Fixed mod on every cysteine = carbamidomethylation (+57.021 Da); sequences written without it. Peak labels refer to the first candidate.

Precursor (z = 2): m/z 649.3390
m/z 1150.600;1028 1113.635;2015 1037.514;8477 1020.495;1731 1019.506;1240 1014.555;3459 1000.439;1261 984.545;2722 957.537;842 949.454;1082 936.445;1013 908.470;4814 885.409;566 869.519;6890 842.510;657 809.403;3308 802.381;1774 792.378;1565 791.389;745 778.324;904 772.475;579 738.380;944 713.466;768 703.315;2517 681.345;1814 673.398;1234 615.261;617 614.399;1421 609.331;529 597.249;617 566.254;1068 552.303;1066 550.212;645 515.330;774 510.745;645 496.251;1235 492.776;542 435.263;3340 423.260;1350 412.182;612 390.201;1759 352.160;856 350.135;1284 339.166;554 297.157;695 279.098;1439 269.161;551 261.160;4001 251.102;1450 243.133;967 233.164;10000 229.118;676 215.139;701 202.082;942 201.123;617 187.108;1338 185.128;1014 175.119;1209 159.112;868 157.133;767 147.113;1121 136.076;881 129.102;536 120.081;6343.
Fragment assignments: 147.113 (y1 +K), 423.260 (y3 +YI), 552.303 (y4 +E), 681.345 (y5 +E), 809.403 (y6 +Q), 908.470 (y7 +V), 1037.514 (y8 +E), 1150.600 (y9 +L), 261.160 (b2 +FL), 390.201 (b3 +E), 129.102 (y1-H2O), 791.389 (y6-H2O), 792.378 (y6-NH3), 1019.506 (y8-H2O), 1020.495 (y8-NH3), 510.745 (y8-NH3 2+), 233.164 (a2), 201.123 (internal EV-CO), 215.139 (internal LE-CO), 229.118 (internal EV), 243.133 (internal LE), 550.212 (internal QEEY), 120.081 (Imm-F), 136.076 (Imm-Y)
Potential peptides: {"FLEVQEEYIK": "almost certain, 99%"}
PTMs: none | Theoretical neutral mass: 1296.6602 Da | Precursor mass error: +2.5 ppm | Intensity explained: 51% | Bond coverage: 8 of 9 | Organism: Homo sapiens | Neutral mass: 1296.663 Da

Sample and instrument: Derived from Homo sapiens. Conditions of this sample: run type: fraction series; strain: HEK293; material: cells; fraction: 07. Fragmentation | HCD.